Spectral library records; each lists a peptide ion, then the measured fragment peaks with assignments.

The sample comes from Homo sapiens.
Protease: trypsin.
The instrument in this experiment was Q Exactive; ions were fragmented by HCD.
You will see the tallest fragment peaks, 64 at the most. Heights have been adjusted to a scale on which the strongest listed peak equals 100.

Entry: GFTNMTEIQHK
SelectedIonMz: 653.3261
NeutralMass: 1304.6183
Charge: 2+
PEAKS
1) 101.07	11.1 (immonium Q)
2) 102.06	9.1 (immonium E)
3) 104.05	8.1 (immonium M)
4) 110.07	39.3 (immonium H)
5) 120.08	67.1 (immonium F)
6) 129.07	8.6
7) 129.10	39.7 (y1-H2O)
8) 130.09	15.2 (y1-NH3)
9) 133.04	7.9
10) 136.08	16.8
11) 143.12	10.3
12) 147.11	31.2 (y1)
13) 156.08	7.1
14) 170.10	6.5
15) 171.12	8.1
16) 175.12	17.2
17) 177.10	100.0 (a2)
18) 198.09	8.4 (int. TN-H2O)
19) 199.08	8.8
20) 205.10	55.9 (b2)
21) 216.10	40.3 (int. TN)
22) 218.10	5.8
23) 226.13	5.8
24) 266.17	20.5
25) 274.19	9.7
26) 276.15	6.0
27) 284.18	45.2 (y2)
28) 288.14	13.4 (b3-H2O)
29) 306.15	17.7 (b3)
30) 357.16	6.8
31) 394.23	14.0 (y3-H2O)
32) 395.21	17.2 (y3-NH3)
33) 402.19	7.4
34) 412.24	15.8 (y3)
35) 457.24	5.9
36) 458.20	8.3
37) 470.27	8.3
38) 475.23	8.6
39) 492.25	6.4
40) 525.32	24.3 (y4)
41) 534.25	6.3
42) 542.28	6.7 (y9-H2O++)
43) 542.77	11.2 (y9-NH3++)
44) 551.27	13.5
45) 589.25	14.8
46) 609.31	7.4
47) 627.32	6.9
48) 632.35	6.0
49) 635.32	6.4
50) 636.34	19.2
51) 644.32	7.5 (p-H2O++)
52) 644.82	8.0 (p-NH3++)
53) 645.31	9.4 (p-NH3++ isotope)
54) 737.41	7.9 (y6-H2O)
55) 755.41	67.2 (y6)
56) 757.41	7.0
57) 863.43	10.3
58) 868.46	6.2
59) 886.45	38.8 (y7)
60) 983.49	7.9 (y8-NH3)
61) 1000.50	27.6 (y8)
62) 1033.52	9.5
63) 1084.52	7.5 (y9-NH3)
64) 1101.55	16.2 (y9)
Confidence in the match: 0.99